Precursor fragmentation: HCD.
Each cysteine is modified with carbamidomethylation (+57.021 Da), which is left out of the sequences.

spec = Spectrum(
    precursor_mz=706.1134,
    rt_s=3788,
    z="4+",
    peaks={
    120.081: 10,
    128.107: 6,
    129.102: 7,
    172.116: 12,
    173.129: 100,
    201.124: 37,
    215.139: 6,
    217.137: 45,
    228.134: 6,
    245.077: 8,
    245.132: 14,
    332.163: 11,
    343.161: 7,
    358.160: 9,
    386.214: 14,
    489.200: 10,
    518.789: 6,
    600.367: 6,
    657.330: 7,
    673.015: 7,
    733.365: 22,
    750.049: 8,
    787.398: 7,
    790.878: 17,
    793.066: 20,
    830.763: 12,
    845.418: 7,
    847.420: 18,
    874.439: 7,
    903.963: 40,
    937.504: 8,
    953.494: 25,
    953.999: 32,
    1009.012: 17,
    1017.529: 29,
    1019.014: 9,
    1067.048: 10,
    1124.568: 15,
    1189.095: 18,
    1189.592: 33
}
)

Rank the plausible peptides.
SIMIEDVQVLLDKENEEMLFNRR
How sure: confident, 99%

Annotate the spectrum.
173.129 = a2, 217.137 = int IM-CO, 903.963 = y14^2+, 201.124 = b2, 1189.592 = b20^2+ isotope, 953.999 = y15^2+ isotope, 1017.529 = y16^2+, 953.494 = y15^2+, 733.365 = y11^2+, 793.066 = y19^3+, 847.420 = y13^2+, 1189.095 = b20^2+, 790.878 = y12^2+, 1009.012 = y16-NH3^2+, 1124.568 = y18^2+, 245.132 = int IM, 830.763 = y20^3+, 332.163 = b3, 1067.048 = y17^2+, 489.200 = int MIED, 120.081 = F immonium, 358.160 = int IED, 245.077 = int ED, 750.049 = y18^3+, 343.161 = int DVQ, 874.439 = y21^3+, 228.134 = int VQ

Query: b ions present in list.
b2, b3 and b20.